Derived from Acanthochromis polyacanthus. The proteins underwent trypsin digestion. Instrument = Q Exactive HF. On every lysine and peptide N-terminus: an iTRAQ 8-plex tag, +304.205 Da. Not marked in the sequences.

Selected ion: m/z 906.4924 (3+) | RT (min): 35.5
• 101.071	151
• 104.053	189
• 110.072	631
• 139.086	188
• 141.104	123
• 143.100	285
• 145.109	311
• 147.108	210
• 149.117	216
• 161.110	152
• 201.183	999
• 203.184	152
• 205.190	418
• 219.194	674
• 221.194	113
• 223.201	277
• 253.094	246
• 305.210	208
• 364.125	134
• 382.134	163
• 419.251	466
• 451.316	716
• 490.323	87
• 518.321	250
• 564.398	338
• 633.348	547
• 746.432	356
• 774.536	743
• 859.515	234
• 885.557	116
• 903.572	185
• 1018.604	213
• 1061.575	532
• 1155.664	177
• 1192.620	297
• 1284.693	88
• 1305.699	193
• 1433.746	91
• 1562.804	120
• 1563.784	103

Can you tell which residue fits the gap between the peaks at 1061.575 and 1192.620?
The separation is 131.045, consistent with methionine (M) at residue mass 131.040.

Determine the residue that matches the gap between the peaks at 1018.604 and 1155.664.
Measured gap 137.060 versus residue mass 137.059: a match to histidine (H).

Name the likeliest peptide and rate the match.
NVDLLSDMLQEHDEPILK (confidence 99%)

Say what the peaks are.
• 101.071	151 [imm. Q]
• 104.053	189 [imm. M]
• 110.072	631 [imm. H]
• 139.086	188 [?]
• 141.104	123 [?]
• 143.100	285 [?]
• 145.109	311 [?]
• 147.108	210 [?]
• 149.117	216 [?]
• 161.110	152 [?]
• 201.183	999 [?]
• 203.184	152 [?]
• 205.190	418 [?]
• 219.194	674 [?]
• 221.194	113 [?]
• 223.201	277 [?]
• 253.094	246 [internal-HD]
• 305.210	208 [cleaved tag]
• 364.125	134 [internal-EHD-H2O]
• 382.134	163 [internal-EHD]
• 419.251	466 [b1+]
• 451.316	716 [y1+]
• 490.323	87 [a2+]
• 518.321	250 [b2+]
• 564.398	338 [y2+]
• 633.348	547 [b3+]
• 746.432	356 [b4+]
• 774.536	743 [y4+]
• 859.515	234 [b5+]
• 885.557	116 [y5-H2O+]
• 903.572	185 [y5+]
• 1018.604	213 [y6+]
• 1061.575	532 [b7+]
• 1155.664	177 [y7+]
• 1192.620	297 [b8+]
• 1284.693	88 [y8+]
• 1305.699	193 [b9+]
• 1433.746	91 [b10+]
• 1562.804	120 [b11+]
• 1563.784	103 [?]

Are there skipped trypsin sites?
Missed sites: 0.

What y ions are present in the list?
y1, y2, y4, y5, y6, y7 and y8.

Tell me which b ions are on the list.
b1, b2, b3, b4, b5, b7, b8, b9, b10 and b11.

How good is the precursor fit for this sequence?
The computed m/z is 906.4928; the error is therefore -0.5 ppm.